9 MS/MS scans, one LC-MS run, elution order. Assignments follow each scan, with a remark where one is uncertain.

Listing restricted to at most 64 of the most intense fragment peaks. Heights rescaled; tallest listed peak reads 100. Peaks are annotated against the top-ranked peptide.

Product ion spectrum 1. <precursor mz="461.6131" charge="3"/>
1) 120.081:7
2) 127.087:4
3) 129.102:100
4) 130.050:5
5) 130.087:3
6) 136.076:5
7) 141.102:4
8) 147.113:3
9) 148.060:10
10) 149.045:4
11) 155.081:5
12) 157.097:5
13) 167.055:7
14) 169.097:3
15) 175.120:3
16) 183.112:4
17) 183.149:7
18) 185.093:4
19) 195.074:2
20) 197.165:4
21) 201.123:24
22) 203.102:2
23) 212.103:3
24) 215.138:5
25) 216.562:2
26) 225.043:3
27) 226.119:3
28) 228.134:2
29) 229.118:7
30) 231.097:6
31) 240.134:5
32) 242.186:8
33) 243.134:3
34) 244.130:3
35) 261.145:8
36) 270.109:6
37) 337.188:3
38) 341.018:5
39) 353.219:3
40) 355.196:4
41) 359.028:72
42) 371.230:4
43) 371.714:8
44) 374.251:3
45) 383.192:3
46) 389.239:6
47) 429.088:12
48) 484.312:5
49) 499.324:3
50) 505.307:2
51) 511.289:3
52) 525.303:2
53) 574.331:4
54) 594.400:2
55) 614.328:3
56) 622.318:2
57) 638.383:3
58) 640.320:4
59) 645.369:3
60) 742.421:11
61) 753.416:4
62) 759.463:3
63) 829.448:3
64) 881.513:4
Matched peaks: {"y1": 147.113, "y3": 389.239, "b3 2+": 157.097, "b8": 881.513, "y1-H2O": 129.102, "y1-NH3": 130.087, "y2-H2O": 242.186, "y3-H2O": 371.230, "y4-H2O": 484.312}
ID: KPSEPKTLLELK
How sure: very low
Could also be: EILRVRNQLNK, very low
The fragments do not clearly separate these candidates.

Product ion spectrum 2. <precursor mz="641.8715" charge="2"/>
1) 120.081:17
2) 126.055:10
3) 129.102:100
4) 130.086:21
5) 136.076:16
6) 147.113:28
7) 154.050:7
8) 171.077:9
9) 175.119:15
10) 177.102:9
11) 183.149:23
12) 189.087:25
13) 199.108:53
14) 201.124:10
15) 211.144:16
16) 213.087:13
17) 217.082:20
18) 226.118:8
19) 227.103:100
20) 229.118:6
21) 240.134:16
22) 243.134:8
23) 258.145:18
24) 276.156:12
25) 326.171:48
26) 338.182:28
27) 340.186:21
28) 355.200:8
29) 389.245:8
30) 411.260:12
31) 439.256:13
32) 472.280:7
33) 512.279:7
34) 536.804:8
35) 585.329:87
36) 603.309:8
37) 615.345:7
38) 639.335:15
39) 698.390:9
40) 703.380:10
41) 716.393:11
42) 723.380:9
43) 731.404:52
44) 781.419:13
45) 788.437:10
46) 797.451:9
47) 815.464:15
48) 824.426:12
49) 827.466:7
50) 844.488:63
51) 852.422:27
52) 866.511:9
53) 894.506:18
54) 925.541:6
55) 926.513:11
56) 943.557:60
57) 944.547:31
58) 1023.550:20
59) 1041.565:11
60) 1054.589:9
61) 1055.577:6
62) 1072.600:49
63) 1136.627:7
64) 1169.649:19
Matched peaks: {"y1": 147.113, "y2": 276.156, "y6": 731.404, "y7": 844.488, "y8": 943.557, "y8 2+": 472.280, "y9": 1072.600, "y9 2+": 536.804, "y10": 1169.649, "y10 2+": 585.329, "b2": 211.144, "b3": 340.186, "b4": 439.256, "b8": 894.506, "b10": 1136.627, "y1-H2O": 129.102, "y1-NH3": 130.086, "y2-H2O": 258.145, "y7-NH3": 827.466, "y8-H2O": 925.541, "y9-H2O": 1054.589, "y9-NH3": 1055.577, "a2": 183.149, "a4": 411.260, "a8": 866.511, "int. PE-CO": 199.108, "int. EV-CO": 201.124, "int. PE": 227.103, "int. EV": 229.118, "int. EI": 243.134, "int. PEV": 326.171}
ID: IPEVIGREIEK
How sure: high

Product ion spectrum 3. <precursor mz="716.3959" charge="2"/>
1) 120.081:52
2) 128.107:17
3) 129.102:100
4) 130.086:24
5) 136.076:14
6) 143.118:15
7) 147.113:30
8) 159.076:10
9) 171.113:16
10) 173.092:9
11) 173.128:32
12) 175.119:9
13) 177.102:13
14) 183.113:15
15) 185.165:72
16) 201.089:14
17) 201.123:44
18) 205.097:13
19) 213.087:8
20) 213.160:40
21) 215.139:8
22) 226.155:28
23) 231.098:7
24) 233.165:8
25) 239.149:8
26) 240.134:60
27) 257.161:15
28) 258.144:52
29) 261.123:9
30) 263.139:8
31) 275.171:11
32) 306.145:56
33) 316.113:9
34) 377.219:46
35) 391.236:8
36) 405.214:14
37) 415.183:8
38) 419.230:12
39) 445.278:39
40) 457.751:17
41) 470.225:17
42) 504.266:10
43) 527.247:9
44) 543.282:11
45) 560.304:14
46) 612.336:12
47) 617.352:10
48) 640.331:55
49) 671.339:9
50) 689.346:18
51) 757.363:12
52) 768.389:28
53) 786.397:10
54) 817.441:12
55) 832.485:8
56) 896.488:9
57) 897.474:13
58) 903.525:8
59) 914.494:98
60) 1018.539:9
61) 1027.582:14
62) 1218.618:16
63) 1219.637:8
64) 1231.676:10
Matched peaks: {"y1": 147.113, "y4": 504.266, "y5": 617.352, "y7": 832.485, "y8": 903.525, "y9": 1018.539, "y11": 1218.618, "b2": 213.160, "y1-H2O": 129.102, "y1-NH3": 130.086, "y2-H2O": 258.144, "a2": 185.165, "int. AED": 316.113, "int. VAED": 415.183}
ID: LVAEDASKLDLEK with an M+1 precursor
How sure: fairly high

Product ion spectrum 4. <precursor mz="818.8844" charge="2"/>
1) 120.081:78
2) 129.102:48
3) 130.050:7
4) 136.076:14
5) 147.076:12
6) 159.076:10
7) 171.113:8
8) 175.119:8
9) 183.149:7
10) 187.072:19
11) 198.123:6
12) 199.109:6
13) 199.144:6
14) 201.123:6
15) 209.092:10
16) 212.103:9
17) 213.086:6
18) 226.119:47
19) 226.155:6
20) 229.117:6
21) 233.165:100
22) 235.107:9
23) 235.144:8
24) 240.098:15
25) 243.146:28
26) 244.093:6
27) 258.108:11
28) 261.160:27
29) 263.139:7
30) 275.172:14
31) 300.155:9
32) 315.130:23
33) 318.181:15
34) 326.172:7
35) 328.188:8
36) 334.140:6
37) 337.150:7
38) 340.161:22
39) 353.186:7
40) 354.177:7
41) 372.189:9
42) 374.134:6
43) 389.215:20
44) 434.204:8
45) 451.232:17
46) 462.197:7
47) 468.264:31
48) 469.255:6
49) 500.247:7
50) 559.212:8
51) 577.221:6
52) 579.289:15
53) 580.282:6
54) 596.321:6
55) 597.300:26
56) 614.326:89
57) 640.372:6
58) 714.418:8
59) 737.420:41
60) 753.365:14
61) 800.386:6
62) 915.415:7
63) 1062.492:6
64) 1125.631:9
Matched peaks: {"y1": 147.076, "y2": 275.172, "y3": 389.215, "y5": 614.326, "y7": 800.386, "y8": 915.415, "y9": 1062.492, "b2": 261.160, "b3": 318.181, "y1-NH3": 130.050, "y3-NH3": 372.189, "y4-NH3": 500.247, "y5-NH3": 597.300, "a2": 233.165, "int. GE-CO": 159.076, "int. IG": 171.113, "int. GE": 187.072, "int. PQ-CO": 198.123, "int. DP": 213.086, "int. PQ": 226.119, "int. EQ-H2O": 240.098, "int. NK": 243.146, "int. EQ": 258.108, "int. IGE": 300.155, "int. GEQ": 315.130, "int. FDA": 334.140, "int. PQN": 340.161, "int. GEQF": 462.197, "imm. F": 120.081}
ID: FIGEQFDADPQNKQ
How sure: high

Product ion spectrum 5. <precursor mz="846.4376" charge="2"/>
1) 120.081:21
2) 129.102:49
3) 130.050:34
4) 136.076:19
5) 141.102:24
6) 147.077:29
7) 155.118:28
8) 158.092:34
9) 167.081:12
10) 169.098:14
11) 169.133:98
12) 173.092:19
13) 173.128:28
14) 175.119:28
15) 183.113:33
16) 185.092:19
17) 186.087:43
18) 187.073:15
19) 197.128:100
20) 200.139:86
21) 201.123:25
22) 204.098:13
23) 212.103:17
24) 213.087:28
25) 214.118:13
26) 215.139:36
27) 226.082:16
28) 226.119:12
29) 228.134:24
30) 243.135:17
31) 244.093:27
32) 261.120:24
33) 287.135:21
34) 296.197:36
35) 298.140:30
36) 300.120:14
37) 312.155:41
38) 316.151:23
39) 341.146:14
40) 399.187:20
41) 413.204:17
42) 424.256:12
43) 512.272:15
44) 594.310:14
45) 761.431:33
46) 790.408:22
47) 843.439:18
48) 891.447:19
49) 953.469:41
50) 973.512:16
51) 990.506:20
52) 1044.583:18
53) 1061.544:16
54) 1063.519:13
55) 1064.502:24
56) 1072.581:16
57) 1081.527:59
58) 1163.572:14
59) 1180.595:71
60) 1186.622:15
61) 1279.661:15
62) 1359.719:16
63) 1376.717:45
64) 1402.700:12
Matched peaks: {"y7": 790.408, "y8": 953.469, "y9": 1081.527, "y10": 1180.595, "y11": 1279.661, "y12": 1376.717, "b2": 201.123, "b3": 316.151, "b4": 413.204, "b5": 512.272, "b10 2+": 594.310, "y2-H2O": 173.092, "y3-H2O": 287.135, "y9-H2O": 1063.519, "y9-NH3": 1064.502, "y10-NH3": 1163.572, "b2-H2O": 183.113, "b3-H2O": 298.140, "a2": 173.128, "int. PVV": 296.197, "int. SDP": 300.120, "int. DPV": 312.155, "int. SDPV": 399.187, "int. PVVQ": 424.256, "imm. Y": 136.076}
ID: ISDPVVQYRETVNAT
How sure: high

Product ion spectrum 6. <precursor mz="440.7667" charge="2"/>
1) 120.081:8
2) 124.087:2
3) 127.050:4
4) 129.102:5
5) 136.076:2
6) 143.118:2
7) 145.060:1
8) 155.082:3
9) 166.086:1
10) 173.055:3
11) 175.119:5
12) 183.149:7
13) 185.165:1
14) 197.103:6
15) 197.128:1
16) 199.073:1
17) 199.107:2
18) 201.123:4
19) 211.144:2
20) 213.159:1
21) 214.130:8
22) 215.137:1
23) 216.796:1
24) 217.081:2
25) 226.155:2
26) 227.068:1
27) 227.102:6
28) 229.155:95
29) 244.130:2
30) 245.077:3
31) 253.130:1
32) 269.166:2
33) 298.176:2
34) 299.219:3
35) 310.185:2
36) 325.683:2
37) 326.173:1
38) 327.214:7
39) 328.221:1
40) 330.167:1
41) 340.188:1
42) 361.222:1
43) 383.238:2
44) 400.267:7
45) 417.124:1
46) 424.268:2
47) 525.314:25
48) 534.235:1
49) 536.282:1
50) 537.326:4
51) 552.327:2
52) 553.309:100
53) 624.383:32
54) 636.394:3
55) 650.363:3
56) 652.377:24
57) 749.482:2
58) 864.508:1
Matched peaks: {"y2": 229.155, "y3": 328.221, "b2": 214.130, "b3": 327.214, "b4": 424.268, "b5": 553.309, "b6": 652.377, "y2-H2O": 211.144, "b2-NH3": 197.103, "b3-NH3": 310.185, "b5-NH3": 536.282, "a3": 299.219, "a5": 525.314, "a6": 624.383, "int. VP": 197.128, "int. PE-CO": 199.107, "int. PE": 227.102, "int. PEV": 326.173, "int. LPE": 340.188}
ID: GRLPEVPI
How sure: fairly high
Could also be: GRIPEVPL, very low
Mass alone cannot separate the I and L versions.

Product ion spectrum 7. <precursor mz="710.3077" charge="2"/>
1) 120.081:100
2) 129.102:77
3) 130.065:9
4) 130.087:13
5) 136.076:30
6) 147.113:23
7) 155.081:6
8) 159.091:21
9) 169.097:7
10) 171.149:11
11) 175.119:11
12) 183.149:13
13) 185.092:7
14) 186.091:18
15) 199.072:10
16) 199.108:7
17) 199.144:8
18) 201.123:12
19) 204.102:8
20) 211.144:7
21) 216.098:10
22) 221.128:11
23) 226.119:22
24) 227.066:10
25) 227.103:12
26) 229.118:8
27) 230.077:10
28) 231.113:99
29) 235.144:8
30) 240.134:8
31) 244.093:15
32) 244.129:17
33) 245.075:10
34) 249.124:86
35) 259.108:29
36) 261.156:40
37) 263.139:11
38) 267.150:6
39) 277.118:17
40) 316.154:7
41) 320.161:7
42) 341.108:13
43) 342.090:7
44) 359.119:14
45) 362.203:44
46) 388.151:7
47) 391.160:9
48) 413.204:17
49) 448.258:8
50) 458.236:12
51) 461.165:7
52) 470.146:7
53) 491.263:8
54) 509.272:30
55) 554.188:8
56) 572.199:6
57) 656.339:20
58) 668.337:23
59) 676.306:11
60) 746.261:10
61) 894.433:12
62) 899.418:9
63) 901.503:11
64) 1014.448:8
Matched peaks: {"y1": 147.113, "y2": 261.156, "y3": 362.203, "y4": 509.272, "y5": 656.339, "y7": 899.418, "y8": 1014.448, "b2": 277.118, "y1-H2O": 129.102, "y1-NH3": 130.087, "y2-NH3": 244.129, "y4-H2O": 491.263, "y5-NH3 2+": 320.161, "b2-H2O": 259.108, "b3-H2O": 388.151, "b6-H2O": 746.261, "a2": 249.124, "int. TN": 216.098, "int. ED-H2O": 227.066, "int. DN": 230.077, "int. NE": 244.093, "int. ED": 245.075, "int. EDN-H2O": 341.108, "int. EDN": 359.119, "int. NEF": 391.160, "imm. F": 120.081}
ID: EFEDNEFFTNK
How sure: high

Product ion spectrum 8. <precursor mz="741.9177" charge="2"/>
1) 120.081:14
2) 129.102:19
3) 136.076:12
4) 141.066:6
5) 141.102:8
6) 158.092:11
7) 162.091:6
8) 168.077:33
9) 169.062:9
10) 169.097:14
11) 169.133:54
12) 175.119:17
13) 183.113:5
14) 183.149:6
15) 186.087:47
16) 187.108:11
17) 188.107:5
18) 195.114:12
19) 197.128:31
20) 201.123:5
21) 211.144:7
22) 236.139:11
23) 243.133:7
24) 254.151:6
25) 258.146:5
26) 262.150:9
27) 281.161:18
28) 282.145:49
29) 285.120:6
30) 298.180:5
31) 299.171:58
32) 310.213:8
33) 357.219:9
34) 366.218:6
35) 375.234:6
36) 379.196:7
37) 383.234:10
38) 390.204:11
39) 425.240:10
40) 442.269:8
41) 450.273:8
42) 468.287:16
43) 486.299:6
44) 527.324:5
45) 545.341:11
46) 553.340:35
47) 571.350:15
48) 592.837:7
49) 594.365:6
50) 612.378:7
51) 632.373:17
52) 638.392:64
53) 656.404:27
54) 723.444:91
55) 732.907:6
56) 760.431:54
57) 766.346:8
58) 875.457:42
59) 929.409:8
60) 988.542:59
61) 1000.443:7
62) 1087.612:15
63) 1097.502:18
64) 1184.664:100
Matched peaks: {"y1": 175.119, "y2": 262.150, "y3": 375.234, "y5": 545.341, "y6": 632.373, "y7": 760.431, "y8": 875.457, "y9": 988.542, "y10": 1087.612, "y11": 1184.664, "y11 2+": 592.837, "b2": 186.087, "b3": 299.171, "b2-H2O": 168.077, "b2-NH3": 169.062, "b3-H2O": 281.161, "b3-NH3": 282.145, "b4-NH3": 379.196, "a2": 158.092, "precursor-H2O 2+": 732.907, "int. PV-CO": 169.133, "int. IS-H2O": 183.113, "int. LP-CO": 183.149, "int. PV": 197.128, "int. IS": 201.123, "int. LP": 211.144, "int. SGL": 258.146, "int. LPV": 310.213, "int. PVLD": 425.240}
ID: QGLPVLDQSGLISR
How sure: high

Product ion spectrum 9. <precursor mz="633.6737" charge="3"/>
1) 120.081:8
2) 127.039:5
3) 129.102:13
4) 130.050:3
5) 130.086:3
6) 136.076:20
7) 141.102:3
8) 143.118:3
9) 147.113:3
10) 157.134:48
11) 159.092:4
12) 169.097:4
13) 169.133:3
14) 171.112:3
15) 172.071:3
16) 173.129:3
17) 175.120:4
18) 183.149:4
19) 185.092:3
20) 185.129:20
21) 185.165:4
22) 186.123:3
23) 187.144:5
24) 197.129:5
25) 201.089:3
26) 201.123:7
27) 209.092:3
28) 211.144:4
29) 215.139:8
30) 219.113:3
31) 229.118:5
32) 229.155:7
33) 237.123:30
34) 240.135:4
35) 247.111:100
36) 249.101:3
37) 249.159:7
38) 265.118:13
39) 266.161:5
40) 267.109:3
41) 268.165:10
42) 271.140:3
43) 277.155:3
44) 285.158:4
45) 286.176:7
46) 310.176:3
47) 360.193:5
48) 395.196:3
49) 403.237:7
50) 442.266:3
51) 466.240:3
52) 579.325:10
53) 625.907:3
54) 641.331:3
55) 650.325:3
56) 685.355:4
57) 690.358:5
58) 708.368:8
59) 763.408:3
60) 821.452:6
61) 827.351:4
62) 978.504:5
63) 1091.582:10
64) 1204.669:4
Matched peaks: {"y2": 247.111, "y3": 360.193, "b2": 185.129, "b3": 286.176, "b3-H2O": 268.165, "a2": 157.134, "int. LG-CO": 143.118, "int. LG": 171.112, "int. GN": 172.071, "int. IP-CO": 183.149, "int. LT-CO": 187.144, "int. LT-H2O": 197.129, "int. EA": 201.089, "int. IP": 211.144, "int. LT": 215.139, "int. TY-CO": 237.123, "int. YL-CO": 249.159, "int. TY": 265.118, "int. HK": 266.161, "int. EH": 267.109, "int. GNV": 271.140, "int. YL": 277.155, "int. LGN": 285.158, "int. KEAI": 442.266, "int. HKEA": 466.240, "imm. Y": 136.076}
ID: ALTYLGNVLEHKEAIPM
How sure: very low

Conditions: Experimental condition: organism: Alternaria alternata; material: resting conidia. The protease here was trypsin. Data acquired on Q Exactive.